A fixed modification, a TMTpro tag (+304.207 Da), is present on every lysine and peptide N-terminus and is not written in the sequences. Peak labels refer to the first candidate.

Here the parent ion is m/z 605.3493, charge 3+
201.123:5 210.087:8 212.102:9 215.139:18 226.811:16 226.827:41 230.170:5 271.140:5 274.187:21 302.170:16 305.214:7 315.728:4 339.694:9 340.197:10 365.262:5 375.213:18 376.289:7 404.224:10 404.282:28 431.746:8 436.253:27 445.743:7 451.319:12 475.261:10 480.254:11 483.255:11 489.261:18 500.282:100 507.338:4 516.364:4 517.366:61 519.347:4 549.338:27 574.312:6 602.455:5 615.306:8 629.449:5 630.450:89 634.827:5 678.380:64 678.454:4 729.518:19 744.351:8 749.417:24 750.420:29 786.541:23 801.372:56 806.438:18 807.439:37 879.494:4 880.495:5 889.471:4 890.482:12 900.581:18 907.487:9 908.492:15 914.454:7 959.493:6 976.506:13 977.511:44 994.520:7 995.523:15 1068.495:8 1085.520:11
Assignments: internal-VGN (271.140); y2 (274.187); cleaved tag (305.214); a1 (376.289); b1 (404.282); y4-NH3 (483.255); y4 (500.282); b2 (517.366); a3 (602.455); y5 (615.306); b3 (630.450); b4 (729.518); y6 (744.351); b5 (786.541); y7 (801.372); b6 (900.581); y8 (914.454); y10-NH3 (1068.495); y10 (1085.520)
Proposed sequence: VILVGNLGQ(deam)DPEVR
Confidence: almost certain, 99%
Other possibilities: nothing close
Chemical formula: C74[13C]7H137N19[15N]2O25
Calculated mass: 1813.0270 Da
Mass error: -0.5 ppm
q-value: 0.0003
Order not fixed by the main ion series: P11-E12, V13-R14

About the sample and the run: The proteins were cleaved with trypsin. The mass spectrometer was Orbitrap Fusion Lumos.